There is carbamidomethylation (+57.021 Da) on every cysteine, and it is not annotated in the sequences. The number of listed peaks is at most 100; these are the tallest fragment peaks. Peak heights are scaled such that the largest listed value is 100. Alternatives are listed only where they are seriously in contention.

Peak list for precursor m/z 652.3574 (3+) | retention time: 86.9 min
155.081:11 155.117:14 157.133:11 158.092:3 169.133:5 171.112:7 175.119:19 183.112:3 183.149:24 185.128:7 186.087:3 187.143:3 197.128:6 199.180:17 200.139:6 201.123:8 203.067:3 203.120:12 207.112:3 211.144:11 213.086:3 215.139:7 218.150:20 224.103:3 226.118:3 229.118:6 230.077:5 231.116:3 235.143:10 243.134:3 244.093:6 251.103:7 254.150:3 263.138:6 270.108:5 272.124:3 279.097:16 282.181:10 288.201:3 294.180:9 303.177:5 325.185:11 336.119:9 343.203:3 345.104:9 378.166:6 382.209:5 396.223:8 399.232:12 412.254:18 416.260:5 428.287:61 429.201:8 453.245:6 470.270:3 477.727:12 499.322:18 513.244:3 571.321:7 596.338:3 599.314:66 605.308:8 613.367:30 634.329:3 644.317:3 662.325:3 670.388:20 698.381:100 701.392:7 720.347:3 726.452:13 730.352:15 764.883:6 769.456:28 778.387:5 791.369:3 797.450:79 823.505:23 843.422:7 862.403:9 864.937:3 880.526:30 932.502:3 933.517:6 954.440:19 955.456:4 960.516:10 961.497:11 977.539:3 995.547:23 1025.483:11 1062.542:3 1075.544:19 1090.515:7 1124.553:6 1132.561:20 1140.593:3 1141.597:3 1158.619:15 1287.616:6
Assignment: RIEAEVVYDGPINAPIAK
Assignment confidence: 99%
Lower-ranked matches: none
PTMs: none
Calculated monoisotopic mass: 1954.0524 Da
Error: -1.0 ppm
Share of listed intensity explained: 72%
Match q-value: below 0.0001
Protein match: serine-type D-Ala-D-Ala carboxypeptidase (SPO2739, Q5LPW0)
Location: 316-333
Precursor neutral mass: 1954.050 Da
Stretches of unproven order: R1-E3, P15-I16, A17-K18
Fragment ions: {"int GP": 155.081, "int IA-CO": 157.133, "int NA-CO": 158.092, "int PI-CO": 183.149, "int IA": 185.128, "int NA": 186.087, "y2-H2O": 200.139, "y2-NH3": 201.123, "int PI": 211.144, "int IE-CO": 215.139, "y2": 218.150, "int EV": 229.118, "int VY-CO": 235.143, "int IE": 243.134, "int YD-CO": 251.103, "int VY": 263.138, "int DGP": 270.108, "int YD": 279.097, "int API": 282.181, "int PIN": 325.185, "int YDG": 336.119, "int VYD": 378.166, "b3-NH3": 382.209, "int PINA": 396.223, "b3": 399.232, "y8(2+)": 412.254, "y4": 428.287, "int EAEV": 429.201, "b4-NH3": 453.245, "b4": 470.270, "y5": 499.322, "a5": 571.321, "y6-NH3": 596.338, "b5": 599.314, "y6": 613.367, "a6": 670.388, "b6": 698.381, "y7": 726.452, "a7": 769.456, "b7": 797.450, "y8": 823.505, "y9": 880.526, "b8": 960.516, "y10-H2O": 977.539, "y10": 995.547, "b9": 1075.544, "b10": 1132.561, "y11-H2O": 1140.593, "y11-NH3": 1141.597, "y11": 1158.619}

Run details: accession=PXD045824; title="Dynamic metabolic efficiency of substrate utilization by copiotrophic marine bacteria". The study covers Alteromonas macleodii and Ruegeria pomeroyi DSS-3. Conditions of this sample: strain: DSS-3; material: cells; medium: acetate. The proteins underwent trypsin digestion. The instrument used was Orbitrap Fusion.